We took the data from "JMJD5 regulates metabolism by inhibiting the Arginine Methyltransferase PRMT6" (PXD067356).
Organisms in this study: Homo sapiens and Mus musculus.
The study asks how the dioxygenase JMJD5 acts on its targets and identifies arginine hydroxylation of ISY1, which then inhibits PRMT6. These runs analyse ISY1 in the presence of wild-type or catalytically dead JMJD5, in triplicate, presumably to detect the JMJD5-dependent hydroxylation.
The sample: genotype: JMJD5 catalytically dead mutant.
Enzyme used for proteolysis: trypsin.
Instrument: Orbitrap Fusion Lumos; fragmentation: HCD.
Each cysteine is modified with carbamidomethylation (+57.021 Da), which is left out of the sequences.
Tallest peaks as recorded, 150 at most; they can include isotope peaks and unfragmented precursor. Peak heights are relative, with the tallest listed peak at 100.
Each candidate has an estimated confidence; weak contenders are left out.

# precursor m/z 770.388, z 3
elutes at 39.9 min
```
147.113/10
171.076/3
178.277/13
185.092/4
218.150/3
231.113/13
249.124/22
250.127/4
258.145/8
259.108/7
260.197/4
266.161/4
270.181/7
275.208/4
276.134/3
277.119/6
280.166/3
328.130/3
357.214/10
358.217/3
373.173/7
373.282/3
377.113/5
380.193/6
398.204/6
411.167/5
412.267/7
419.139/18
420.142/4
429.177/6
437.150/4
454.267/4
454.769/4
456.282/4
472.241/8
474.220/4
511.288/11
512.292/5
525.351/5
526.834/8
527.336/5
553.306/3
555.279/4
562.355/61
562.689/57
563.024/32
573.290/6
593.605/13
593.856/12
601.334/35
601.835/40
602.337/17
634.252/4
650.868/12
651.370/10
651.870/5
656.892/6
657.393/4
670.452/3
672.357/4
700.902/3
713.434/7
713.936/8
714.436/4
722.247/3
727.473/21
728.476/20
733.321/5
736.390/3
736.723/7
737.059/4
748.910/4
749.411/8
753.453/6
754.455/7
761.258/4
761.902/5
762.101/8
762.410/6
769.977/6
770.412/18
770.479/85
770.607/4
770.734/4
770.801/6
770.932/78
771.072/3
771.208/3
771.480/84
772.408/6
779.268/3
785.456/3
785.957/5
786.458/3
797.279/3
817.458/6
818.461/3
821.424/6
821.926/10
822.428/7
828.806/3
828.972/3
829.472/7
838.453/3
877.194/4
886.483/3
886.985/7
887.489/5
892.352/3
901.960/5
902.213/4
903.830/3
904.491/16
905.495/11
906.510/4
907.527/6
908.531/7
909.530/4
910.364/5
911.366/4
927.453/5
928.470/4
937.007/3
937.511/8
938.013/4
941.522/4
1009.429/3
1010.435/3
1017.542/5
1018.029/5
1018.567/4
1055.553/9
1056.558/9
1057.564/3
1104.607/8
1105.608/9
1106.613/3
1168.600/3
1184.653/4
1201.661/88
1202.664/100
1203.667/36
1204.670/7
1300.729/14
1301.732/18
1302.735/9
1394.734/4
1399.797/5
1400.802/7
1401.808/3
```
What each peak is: 147.113 [y1 +K], 275.208 [y2 +K], 412.267 [y3 +H], 525.351 [y4 +L], 817.458 [y6 +YE], 904.491 [y7 +S], 1104.607 [y9 +SI], 1201.661 [y10 +P], 601.334 [y10²⁺], 1300.729 [y11 +V], 650.868 [y11²⁺], 1399.797 [y12 +V], 785.456 [y14²⁺ +GL], 828.972 [y15²⁺ +S], 886.483 [y16²⁺ +D], 937.007 [y17²⁺ +T], 277.119 [b2 +EF], 437.150 [b3 +C], 797.279 [b7], 910.364 [b8 +L], 1009.429 [b9 +V], 259.108 [b2-H2O], 419.139 [b3-H2O], 722.247 [b6-H2O], 779.268 [b7-H2O], 892.352 [b8-H2O], 249.124 [a2], 258.145 [int(SGL)], 270.181 [int(GLV)], 357.214 [int(SGLV)], 373.173 [int(DSGL)], 377.113 [int(CTD)], 380.193 [int(ELH)], 250.127 [a2 13C], 358.217 [int(SGLV) 13C], 420.142 [b3-H2O 13C], 601.835 [y10²⁺ 13C], 602.337 [y10²⁺ 13C2], 651.370 [y11²⁺ 13C], 651.870 [y11²⁺ 13C2], 785.957 [y14²⁺ 13C], 786.458 [y14²⁺ 13C2], 818.461 [y6 13C], 886.985 [y16²⁺ 13C], 887.489 [y16²⁺ 13C2], 905.495 [y7 13C], 911.366 [b8 13C], 1010.435 [b9 13C], 1105.608 [y9 13C], 1106.613 [y9 13C2], 1202.664 [y10 13C], 1203.667 [y10 13C2], 1204.670 [y10 13C3], 1301.732 [y11 13C], 1302.735 [y11 13C2], 1400.802 [y12 13C], 1401.808 [y12 13C2]
Putative peptide: EFCTDSGLVVPSISYELHKK - high, 99%
Modified residues: only the fixed ones | Share of listed intensity explained: 42% | Bonds covered: 16 of 19 | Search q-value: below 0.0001 | From protein: Enhancer of mRNA-decapping protein 3 (EDC3, Q96F86) | Location: 270-289 | Stretches of unproven order: E1-F2, S12-I13, Y15-E16